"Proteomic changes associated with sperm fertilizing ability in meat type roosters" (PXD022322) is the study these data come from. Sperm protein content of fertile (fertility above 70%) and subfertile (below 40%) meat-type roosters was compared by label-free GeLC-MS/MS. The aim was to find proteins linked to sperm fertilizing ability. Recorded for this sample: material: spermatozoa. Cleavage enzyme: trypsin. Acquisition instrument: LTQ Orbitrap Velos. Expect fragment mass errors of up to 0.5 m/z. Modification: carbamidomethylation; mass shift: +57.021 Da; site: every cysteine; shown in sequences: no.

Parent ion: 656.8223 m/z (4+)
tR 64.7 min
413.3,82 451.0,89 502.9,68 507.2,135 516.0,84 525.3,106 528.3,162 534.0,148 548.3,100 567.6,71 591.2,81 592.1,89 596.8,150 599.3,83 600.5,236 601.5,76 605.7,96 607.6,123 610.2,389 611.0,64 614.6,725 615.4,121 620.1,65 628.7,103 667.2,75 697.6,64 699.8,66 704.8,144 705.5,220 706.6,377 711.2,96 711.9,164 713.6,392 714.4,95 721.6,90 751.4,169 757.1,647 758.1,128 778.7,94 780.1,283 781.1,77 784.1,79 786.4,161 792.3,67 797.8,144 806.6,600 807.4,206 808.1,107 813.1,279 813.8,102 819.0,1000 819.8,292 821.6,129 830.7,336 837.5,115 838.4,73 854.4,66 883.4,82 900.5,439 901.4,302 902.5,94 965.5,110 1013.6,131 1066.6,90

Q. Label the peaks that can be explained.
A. 413.3 [y3 +HTR]; 528.3 [y4 +D]; 786.4 [y6 +EE]; 900.5 [y7 +N]; 451.0 [y7(2+)]; 1013.6 [y8 +I]; 600.5 [y9(2+) +W]; 706.6 [y11(2+) +LV]; 780.1 [y12(2+) +F]; 830.7 [y13(2+) +T]; 757.1 [y18(3+)]; 819.0 [y19(3+) +W]; 837.5 [b7]; 965.5 [b8 +K]; 1066.6 [b9 +T]; 534.0 [b9(2+)]; 607.6 [b10(2+) +F]; 713.6 [b12(2+) +LV]; 806.6 [b13(2+) +W]; 784.1 [b19(3+)]; 697.6 [y11-18(2+)]; 838.4 [b7+i]; 901.4 [y7+i]

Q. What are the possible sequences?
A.
1. GIWHNNDKTFLVWINEEDHTR (prob. 99%)